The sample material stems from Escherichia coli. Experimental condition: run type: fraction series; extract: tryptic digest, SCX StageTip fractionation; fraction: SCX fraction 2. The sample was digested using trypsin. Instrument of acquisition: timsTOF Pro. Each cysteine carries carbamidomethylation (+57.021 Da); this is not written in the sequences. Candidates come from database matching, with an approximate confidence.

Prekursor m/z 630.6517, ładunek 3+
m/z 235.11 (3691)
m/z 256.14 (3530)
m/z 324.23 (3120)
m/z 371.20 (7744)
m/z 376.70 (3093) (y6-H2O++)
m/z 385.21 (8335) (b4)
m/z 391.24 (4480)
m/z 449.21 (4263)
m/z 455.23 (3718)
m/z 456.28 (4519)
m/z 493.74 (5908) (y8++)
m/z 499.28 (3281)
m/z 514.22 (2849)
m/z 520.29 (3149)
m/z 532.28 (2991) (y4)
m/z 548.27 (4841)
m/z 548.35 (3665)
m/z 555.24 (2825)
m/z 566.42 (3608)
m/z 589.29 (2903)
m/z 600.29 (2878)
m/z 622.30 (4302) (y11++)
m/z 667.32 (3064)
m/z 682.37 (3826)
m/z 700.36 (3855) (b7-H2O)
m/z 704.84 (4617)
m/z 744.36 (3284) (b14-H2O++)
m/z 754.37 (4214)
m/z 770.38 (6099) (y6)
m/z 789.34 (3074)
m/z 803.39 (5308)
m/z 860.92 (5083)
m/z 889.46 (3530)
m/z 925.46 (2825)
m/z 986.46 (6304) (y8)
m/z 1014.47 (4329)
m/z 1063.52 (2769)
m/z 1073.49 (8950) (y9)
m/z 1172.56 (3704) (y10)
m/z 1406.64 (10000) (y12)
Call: LGVDVYAVSTDTHFTHK [probable]
Protein match: Alkyl hydroperoxide reductase C (ahpC, P0AE10)
Protein positions: 64-80